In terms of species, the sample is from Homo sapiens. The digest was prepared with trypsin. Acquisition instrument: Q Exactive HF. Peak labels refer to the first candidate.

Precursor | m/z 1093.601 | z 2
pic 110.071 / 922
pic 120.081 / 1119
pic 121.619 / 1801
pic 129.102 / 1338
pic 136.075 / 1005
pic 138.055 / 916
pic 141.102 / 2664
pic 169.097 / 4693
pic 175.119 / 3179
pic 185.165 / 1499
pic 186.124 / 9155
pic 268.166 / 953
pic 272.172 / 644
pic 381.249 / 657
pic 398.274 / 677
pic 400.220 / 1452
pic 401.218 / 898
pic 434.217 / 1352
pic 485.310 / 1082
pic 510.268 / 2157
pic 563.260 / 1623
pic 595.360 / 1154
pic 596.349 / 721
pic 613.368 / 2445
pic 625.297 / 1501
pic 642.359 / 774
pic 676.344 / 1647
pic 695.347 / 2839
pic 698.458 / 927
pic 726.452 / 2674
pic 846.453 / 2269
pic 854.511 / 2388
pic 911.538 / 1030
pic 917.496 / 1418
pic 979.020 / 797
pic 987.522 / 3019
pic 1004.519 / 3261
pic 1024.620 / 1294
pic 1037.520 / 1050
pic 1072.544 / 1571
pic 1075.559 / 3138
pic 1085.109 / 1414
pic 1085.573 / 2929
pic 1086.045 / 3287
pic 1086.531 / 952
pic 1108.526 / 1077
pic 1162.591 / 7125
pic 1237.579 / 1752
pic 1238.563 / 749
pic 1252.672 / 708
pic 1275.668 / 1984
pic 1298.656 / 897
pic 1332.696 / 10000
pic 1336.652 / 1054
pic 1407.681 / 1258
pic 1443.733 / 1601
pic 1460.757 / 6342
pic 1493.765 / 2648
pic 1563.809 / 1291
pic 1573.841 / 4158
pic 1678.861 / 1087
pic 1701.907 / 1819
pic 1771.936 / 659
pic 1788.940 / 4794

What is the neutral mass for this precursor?
2185.187 Da [(m/z − 1.00728) × 2].

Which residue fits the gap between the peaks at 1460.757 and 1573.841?
The residue matching the gap of 113.084 is leucine or isoleucine (L/I), residue mass 113.084.

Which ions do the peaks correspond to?
175.119 y1 | 434.217 y3 | 563.260 y4 | 676.344 y5 | 846.453 y7 | 917.496 y8 | 1004.519 y9 | 1075.559 y10 | 1162.591 y11 | 1275.668 y12 | 1332.696 y13 | 1460.757 y14 | 1573.841 y15 | 1701.907 y16 | 1788.940 y17 | 987.522 y18++ | 398.274 b3 | 485.310 b4 | 613.368 b5 | 726.452 b6 | 854.511 b7 | 911.538 b8 | 1024.620 b9 | 1443.733 y14-NH3 | 979.020 y18-NH3++ | 381.249 b3-NH3 | 595.360 b5-H2O | 596.349 b5-NH3 | 185.165 a2 | 698.458 a6 | 401.218 internal K[Carbamidomethyl]SQ

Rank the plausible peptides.
LVK[Carbamidomethyl]SQLQGLSASAGLLEQMR (90%)

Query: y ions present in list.
y1, y3, y4, y5, y7, y8, y9, y10, y11, y12, y13, y14, y15, y16, y17 and y18.

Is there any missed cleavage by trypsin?
The peptide contains none.